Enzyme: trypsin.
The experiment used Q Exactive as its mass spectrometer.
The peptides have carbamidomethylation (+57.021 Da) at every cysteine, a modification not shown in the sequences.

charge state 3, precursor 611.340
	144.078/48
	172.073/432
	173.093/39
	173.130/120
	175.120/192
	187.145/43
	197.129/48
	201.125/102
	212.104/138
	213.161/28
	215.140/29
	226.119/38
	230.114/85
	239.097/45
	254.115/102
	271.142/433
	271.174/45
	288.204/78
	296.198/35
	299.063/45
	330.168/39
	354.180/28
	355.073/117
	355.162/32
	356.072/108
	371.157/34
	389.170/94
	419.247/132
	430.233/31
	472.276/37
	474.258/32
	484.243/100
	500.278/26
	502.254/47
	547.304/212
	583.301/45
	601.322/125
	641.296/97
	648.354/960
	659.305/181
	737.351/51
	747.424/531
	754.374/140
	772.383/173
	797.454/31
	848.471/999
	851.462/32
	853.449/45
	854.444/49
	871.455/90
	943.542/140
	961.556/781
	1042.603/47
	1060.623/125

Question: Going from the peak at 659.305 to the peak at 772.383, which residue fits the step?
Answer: The gap amounts to 113.078; the matching residue is leucine or isoleucine (L/I) at residue mass 113.084.

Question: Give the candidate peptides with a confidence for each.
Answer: NGVTATDLVLTVTQMLR, probability 99%

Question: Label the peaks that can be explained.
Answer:
- y7, 848.471
- y5, 648.354
- y8, 961.556
- y6, 747.424
- b3, 271.142
- b2, 172.073
- y4, 547.304
- y1, 175.120
- b7, 659.305
- b8, 772.383
- b8-H2O, 754.374
- y8-H2O, 943.542
- int TQ-H2O, 212.104
- y3, 419.247
- y9, 1060.623
- int VT-CO, 173.130
- int VT, 201.125
- b3-NH3, 254.115
- b7-H2O, 641.296
- int TATD, 389.170
- b9, 871.455
- int TQ, 230.114
- y2, 288.204
- a2, 144.078
- int LT-H2O, 197.129
- y9-H2O, 1042.603
- b9-H2O, 853.449
- y2-NH3, 271.174
- int LT-CO, 187.145
- int TA, 173.093
- int TDL, 330.168
- y8-H2O 2+, 472.276
- b4-NH3, 355.162
- int TVTQ, 430.233
- int LT, 215.140
- int LV, 213.161
- b4-H2O, 354.180

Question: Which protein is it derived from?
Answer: Aconitate hydratase 3, mitochondrial (ACO3, Q9SIB9), residues 349 to 365 (shared; other genes: 1).

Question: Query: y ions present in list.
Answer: y1, y2, y3, y4, y5, y6, y7, y8 and y9.